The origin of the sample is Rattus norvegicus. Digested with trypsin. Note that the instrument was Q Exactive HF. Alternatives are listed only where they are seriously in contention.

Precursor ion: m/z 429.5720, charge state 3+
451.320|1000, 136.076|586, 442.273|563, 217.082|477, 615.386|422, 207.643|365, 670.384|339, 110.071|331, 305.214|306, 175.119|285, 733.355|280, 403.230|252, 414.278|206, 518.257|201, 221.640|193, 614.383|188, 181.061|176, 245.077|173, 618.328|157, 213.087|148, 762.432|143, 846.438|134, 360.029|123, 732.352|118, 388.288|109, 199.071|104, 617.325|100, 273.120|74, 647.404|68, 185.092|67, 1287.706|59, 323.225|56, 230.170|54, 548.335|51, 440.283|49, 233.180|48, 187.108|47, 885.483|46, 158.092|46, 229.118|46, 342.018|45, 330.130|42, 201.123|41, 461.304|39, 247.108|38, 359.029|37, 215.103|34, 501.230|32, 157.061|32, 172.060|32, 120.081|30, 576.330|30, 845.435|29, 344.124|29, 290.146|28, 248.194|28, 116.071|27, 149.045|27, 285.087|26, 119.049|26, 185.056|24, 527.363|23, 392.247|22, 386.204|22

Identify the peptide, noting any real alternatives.
1. (+304.21)-HLDVDLDR, probability 99%

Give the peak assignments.
imm(H) at 110.071 | y_1-NH3 at 158.092 | y_1 at 175.119 | b_1++ at 221.640 | y_2-NH3 at 273.120 | y_2 at 290.146 | whole tag at 305.214 | int DVD at 330.130 | y_3-NH3 at 386.204 | y_3 at 403.230 | a_1 at 414.278 | b_1 at 442.273 | y_4-NH3 at 501.230 | y_4 at 518.257 | a_2 at 527.363 | y_5 at 617.325 | b_3 at 670.384 | y_6 at 732.352 | y_7 at 845.435

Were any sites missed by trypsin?
Missed cleavages: none.